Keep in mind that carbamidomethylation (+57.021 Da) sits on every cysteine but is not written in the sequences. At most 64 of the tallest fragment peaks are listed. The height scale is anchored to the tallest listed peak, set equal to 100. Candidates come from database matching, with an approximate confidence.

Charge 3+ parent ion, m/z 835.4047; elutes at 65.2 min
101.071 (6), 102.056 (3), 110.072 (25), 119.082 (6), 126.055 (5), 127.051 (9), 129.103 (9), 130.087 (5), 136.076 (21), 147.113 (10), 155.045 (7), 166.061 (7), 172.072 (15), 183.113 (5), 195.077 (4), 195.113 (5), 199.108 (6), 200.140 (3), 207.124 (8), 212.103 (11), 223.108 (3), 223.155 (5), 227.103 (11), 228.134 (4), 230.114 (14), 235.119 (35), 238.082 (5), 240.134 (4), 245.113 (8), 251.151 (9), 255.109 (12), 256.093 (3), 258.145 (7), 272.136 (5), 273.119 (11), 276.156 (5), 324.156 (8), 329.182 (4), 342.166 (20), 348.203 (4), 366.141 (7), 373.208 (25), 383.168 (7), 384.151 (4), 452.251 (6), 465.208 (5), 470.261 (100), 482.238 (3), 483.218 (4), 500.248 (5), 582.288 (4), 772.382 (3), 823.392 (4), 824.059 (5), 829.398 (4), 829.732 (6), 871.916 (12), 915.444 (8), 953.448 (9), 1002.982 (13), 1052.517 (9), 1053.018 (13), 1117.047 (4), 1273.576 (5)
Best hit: GNTQVVYPHLTESYGSSVDPPEK, very strong, 99%
Modifications: none
Calculated mass: 2503.1867 Da
Error: +2.2 ppm
Cleavages seen: 12 of 22
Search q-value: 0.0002
Ions assigned: 470.26 y4; 235.12 internal PH; 110.07 H immonium; 373.21 y3; 136.08 Y immonium; 172.07 b2; 230.11 internal TQ; 1053.02 y19^2+ M+1; 1002.98 y18^2+; 255.11 b3-18; 871.92 y16^2+; 273.12 b3; 227.10 internal PE; 212.10 internal TQ-18; 147.11 y1; 129.10 y1-18; 1052.52 y19^2+; 953.45 y17^2+; 251.15 internal HL; 207.12 internal PH-28; 915.44 y9; 324.16 internal PPE; 155.05 b2-17; 258.15 y2-18; 383.17 b4-18; 829.73 p-17^3+; 199.11 internal PE-28; 452.25 y4-18; 101.07 Q immonium; 223.16 internal HL-28; 500.25 b5; 130.09 y1-17; 276.16 y2; 195.11 internal PP; 823.39 y15^2+; 329.18 internal TQV; 483.22 b5-17; 348.20 internal PHL; 582.29 b6-17; 384.15 b4-17; 829.40 p-18^3+; 228.13 internal QV; 200.14 internal QV-28; 482.24 b5-18; 102.06 E immonium; 256.09 b3-17

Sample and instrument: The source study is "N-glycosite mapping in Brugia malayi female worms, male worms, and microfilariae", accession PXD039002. Sample organism: Brugia malayi. Conditions of this sample: material: microfilariae; time: microfilariae; treatment: PNGase F deglycosylation in 18O water; extract: total tryptic peptides (no enrichment). The proteins had been digested by trypsin. The spectra come from Q Exactive, and fragmentation was by HCD.